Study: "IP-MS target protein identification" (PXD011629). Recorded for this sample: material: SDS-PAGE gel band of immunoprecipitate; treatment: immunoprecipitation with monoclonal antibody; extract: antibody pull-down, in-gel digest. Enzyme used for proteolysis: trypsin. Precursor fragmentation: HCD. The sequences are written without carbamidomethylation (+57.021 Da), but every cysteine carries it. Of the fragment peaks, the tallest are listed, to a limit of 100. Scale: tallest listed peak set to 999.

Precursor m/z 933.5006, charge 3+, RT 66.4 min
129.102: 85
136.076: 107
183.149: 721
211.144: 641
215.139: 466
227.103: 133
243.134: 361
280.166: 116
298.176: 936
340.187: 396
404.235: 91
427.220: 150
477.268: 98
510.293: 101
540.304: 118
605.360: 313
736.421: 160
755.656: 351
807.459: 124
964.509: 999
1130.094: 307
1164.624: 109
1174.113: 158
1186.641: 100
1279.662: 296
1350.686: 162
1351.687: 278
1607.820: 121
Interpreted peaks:
ion	m/z
y4	477.268
y5 +K	605.360
y8 +PFD	964.509
y10 +SL	1164.624
y11 +D	1279.662
y12 +A	1350.686
y15 +SAV	1607.820
y22++	1130.094
b2 +IE	243.134
b3 +P	340.187
b5 +LS	540.304
y1-H2O	129.102
a2	215.139
PL-CO internal	183.149
PL internal	211.144
EP internal	227.103
PLS-H2O internal	280.166
PLS internal	298.176
EPLS internal	427.220
PELVA internal	510.293
What it could be:
  IEPLSPELVAAASAVADSLPFDKQTTK (confidence 90%)
Mods: none
Formula: C125H204N30O42
Mass error: +1.8 ppm
Share of listed intensity explained: 83%
Bond coverage: 10 of 26
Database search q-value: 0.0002
Protein match: Small ribosomal subunit protein mS31 (MRPS31, Q92665)
Location: 148-174
Taxon: Homo sapiens
Observed mass: 2797.480 Da